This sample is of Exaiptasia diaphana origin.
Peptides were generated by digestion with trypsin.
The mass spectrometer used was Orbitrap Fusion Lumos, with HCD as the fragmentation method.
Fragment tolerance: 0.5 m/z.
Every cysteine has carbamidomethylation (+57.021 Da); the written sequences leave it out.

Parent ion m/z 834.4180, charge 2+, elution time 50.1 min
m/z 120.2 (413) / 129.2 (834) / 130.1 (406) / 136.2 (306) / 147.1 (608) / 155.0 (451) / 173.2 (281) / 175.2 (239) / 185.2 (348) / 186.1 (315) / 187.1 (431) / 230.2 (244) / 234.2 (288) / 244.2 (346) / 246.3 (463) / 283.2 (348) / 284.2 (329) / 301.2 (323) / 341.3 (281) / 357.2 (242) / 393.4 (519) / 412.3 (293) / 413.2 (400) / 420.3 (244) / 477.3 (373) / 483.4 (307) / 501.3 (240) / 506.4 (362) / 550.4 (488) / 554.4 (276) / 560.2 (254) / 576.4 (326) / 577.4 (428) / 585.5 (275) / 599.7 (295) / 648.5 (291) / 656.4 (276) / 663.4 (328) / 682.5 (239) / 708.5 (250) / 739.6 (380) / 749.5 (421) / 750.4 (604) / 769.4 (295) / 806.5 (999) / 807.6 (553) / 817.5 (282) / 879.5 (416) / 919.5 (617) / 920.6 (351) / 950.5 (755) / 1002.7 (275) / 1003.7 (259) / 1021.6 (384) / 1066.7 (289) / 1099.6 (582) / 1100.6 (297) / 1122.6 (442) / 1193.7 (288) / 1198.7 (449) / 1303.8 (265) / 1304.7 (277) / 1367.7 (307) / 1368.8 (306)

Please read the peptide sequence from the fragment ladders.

Given a precursor m/z of 834.4180 and a charge of 2+, the neutral mass equals 1666.821 Da.

y series, C-terminal end first, starting from the mass of water plus a proton (19.018):
y1 147.1: +128.1 = K/Q
y2 246.3: +99.2 = V
y3 393.4: +147.1 = F
y4 506.4: +113.0 = L/I
y5 577.4: +71.0 = A
y6 648.5: +71.1 = A
y7 749.5: +101.0 = T
y8 806.5: +57.0 = G
y9 919.5: +113.0 = L/I
y10 1066.7: +147.2 = maybe F, or M(+15.99)
y? 1367.7: +301.0 = tentatively D + W, order unknown
What remains between the final y ion and the whole peptide (MH+)? 300.1 = tentatively H + Y, or N + W, order unknown

b-ion series, N-terminus onward, starting at 1.007 (a proton):
b2 173.2: +172.2 = tentatively A + T, or D + G, order unknown
b3 301.2: +128.0 = K/Q

Putting the steps together: (172.2 Da)(K/Q)(301.0 Da)(147.2 Da)LGTAALFV(K/Q). This is not a full sequence. I and L are not distinguished.

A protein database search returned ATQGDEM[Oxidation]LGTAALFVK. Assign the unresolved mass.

- AT: calculated 172.085, observed 172.2
- GDE: calculated 301.091, observed 301.0
- M[Oxidation]: calculated 147.035, observed 147.2
Whole peptide: calculated 1666.824 Da, measured 1666.821.

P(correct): 99%
Fragment annotation: 120.2 (imm. F), 129.2 (y1-H2O), 147.1 (y1), 155.0 (b2-H2O), 173.2 (b2), 246.3 (y2), 283.2 (b3-H2O), 301.2 (b3), 341.3 (b4-NH3), 393.4 (y3), 506.4 (y4), 577.4 (y5), 648.5 (y6), 749.5 (y7), 806.5 (y8), 807.6 (y8 isotope), 919.5 (y9), 920.6 (y9 isotope), 1066.7 (y10), 1367.7 (y13), 1368.8 (y13 isotope)